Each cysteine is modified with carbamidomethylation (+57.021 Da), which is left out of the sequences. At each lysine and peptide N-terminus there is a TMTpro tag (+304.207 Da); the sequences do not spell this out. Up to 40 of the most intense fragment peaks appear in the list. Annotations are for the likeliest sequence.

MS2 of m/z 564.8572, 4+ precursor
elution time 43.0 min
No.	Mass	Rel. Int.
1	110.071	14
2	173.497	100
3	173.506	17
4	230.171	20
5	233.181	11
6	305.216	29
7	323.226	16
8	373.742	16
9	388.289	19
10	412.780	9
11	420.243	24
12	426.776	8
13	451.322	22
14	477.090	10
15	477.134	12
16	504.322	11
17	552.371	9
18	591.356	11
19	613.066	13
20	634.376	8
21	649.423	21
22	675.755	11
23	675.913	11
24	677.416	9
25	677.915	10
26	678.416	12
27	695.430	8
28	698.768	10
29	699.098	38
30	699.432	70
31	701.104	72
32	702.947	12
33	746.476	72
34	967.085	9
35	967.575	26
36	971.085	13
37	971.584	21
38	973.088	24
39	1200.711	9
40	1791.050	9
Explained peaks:
y1: 451.322
y2: 552.371
y3: 649.423
y4: 746.476
y4²⁺: 373.742
y7²⁺: 702.947
y8³⁺: 613.066
b1: 420.243
b2²⁺: 426.776
b5³⁺: 504.322
tag ion: 305.216
Best hit: DKPEKPPTK [secure, 99%]
Modified residues: only the fixed ones
Elemental formula: C78[13C]28H178N16[15N]8O27
Precursor error: +0.1 ppm
Matched intensity: 28%
Protein's organism: Mus musculus
Precursor neutral mass: 2255.400 Da
Order not shown by the fragments: P3-K5

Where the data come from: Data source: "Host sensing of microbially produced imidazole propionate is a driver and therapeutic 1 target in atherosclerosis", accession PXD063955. Taxonomy: Mus musculus. Peptides were produced with trypsin as the protease. Acquired on Orbitrap Fusion with HCD.